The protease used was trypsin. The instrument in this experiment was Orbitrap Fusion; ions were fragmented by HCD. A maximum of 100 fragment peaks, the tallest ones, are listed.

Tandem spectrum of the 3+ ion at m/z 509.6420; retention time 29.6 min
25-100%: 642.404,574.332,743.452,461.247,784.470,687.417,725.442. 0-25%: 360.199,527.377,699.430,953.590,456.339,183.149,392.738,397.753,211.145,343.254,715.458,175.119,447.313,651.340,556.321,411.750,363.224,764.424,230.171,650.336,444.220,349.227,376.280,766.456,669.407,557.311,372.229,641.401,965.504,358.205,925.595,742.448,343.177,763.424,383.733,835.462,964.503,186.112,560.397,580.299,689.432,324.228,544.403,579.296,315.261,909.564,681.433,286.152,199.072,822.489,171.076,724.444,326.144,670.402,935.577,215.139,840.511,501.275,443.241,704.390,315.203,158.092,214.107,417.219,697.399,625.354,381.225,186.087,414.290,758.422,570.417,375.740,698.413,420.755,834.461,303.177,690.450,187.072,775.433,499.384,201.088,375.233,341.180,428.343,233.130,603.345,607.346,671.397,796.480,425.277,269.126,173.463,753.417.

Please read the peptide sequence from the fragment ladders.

A precursor at m/z 509.6420 with charge 3+ means a neutral mass of 1525.904 Da.

y ions in order from the C-terminus, measured from water plus a proton (19.018):
y1 175.119: +156.101 = R
y2 303.177: +128.058 = Q
y3 360.199: +57.022 = G
y4 461.247: +101.048 = T
y5 574.332: +113.085 = L/I
y6 687.417: +113.085 = L/I
y7 784.470: +97.053 = P
Delta mass, final y ion to intact peptide (MH+): 742.44 = an unresolved gap

b ladder from the N-terminus, baseline proton = 1.007:
b1 343.254: +342.247 = L/I with the terminal +229.16
b2 456.339: +113.085 = L/I
b3 527.377: +71.038 = A
b4 642.404: +115.027 = D
b5 743.452: +101.048 = T
b6 840.511: +97.059 = P
b7 953.590: +113.079 = L/I

The peptide matched here is [+229.1629]-LLADTPLLTGQR; its mass is calculated as 1525.903 Da. Note that the steps do not separate L from I.

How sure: 99%
Fragment matches: y1-NH3+ (158.092), y1+ (175.119), int(PL-CO) (183.149), int(GQ) (186.087), int(AD) (187.072), int(PL) (211.145), int(LT) (215.139), cleaved tag (230.171), y2-NH3+ (286.152), y2+ (303.177), a1+ (315.261), int(PLL) (324.228), y3-NH3+ (343.177), b1+ (343.254), y3+ (360.199), y7-H2O++ (383.733), y7++ (392.738), int(TPLL) (425.277), a2+ (428.343), y4-H2O+ (443.241), y4-NH3+ (444.220), b2+ (456.339), y4+ (461.247), a3+ (499.384), b3+ (527.377), y5-H2O+ (556.321), y5-NH3+ (557.311), y5+ (574.332), b4+ (642.404), y6-H2O+ (669.407), y6+ (687.417), a5+ (715.458), b5-H2O+ (725.442), b5+ (743.452), y7-H2O+ (766.456), y7+ (784.470), b6-H2O+ (822.489), b6+ (840.511), a7+ (925.595), b7-H2O+ (935.577), b7+ (953.590)